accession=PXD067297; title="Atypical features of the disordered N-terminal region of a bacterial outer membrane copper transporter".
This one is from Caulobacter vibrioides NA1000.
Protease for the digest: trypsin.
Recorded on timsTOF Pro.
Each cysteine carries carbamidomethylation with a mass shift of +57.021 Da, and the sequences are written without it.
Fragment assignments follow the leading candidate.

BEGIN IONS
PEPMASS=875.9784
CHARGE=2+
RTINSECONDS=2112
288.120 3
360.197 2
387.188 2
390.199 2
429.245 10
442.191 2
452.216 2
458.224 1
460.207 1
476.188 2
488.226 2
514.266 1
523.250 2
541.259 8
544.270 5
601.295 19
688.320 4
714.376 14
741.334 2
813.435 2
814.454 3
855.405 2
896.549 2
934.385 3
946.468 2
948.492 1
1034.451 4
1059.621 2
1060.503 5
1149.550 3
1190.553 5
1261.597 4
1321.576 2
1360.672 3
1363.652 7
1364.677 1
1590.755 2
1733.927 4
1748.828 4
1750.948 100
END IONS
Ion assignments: nothing assigned
Rank 1: no reliable match
Precursor neutral mass: 1749.942 Da